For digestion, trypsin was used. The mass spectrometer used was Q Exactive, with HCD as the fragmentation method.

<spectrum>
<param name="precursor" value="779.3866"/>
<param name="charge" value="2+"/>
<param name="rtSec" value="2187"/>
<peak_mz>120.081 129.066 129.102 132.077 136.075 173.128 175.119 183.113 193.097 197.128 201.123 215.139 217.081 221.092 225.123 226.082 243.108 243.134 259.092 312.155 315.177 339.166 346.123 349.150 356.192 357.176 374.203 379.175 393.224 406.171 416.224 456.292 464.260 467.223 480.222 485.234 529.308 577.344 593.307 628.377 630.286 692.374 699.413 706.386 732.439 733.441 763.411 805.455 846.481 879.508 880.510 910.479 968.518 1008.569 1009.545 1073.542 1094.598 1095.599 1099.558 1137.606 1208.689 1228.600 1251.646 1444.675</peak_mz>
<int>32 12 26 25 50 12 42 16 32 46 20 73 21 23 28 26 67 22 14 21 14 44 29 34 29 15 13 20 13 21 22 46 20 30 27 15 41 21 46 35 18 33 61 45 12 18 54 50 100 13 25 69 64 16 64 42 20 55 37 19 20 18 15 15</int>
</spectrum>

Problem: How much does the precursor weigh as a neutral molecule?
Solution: In daltons, 1556.759, from (m/z − 1.00728) × 2.

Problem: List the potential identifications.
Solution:
1. EINQYFAVLTGM[Oxidation]R (prob. 99%)

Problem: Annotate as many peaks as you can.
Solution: 175.12 y1, 379.18 y3, 480.22 y4, 593.31 y5, 692.37 y6, 763.41 y7, 910.48 y8, 1073.54 y9, 243.13 b2, 357.18 b3, 485.23 b4, 315.18 y3-CH4SO, 416.22 y4-CH4SO, 529.31 y5-CH4SO, 628.38 y6-CH4SO, 699.41 y7-CH4SO, 846.48 y8-CH4SO, 1009.55 y9-CH4SO, 1137.61 y10-CH4SO, 1251.65 y11-CH4SO, 225.12 b2-H2O, 339.17 b3-H2O, 467.22 b4-H2O, 630.29 b5-H2O, 215.14 a2, 356.19 INQ internal, 406.17 NQY internal, 120.08 immonium F, 136.08 immonium Y

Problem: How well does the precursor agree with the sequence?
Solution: The calculated m/z is 779.3901, so the error is -4.5 ppm.

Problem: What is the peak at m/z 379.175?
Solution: The m/z 379.175 peak is y3, meaning the last 3 residues (GMR), charge 1+.

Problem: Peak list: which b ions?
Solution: b2, b3 and b4.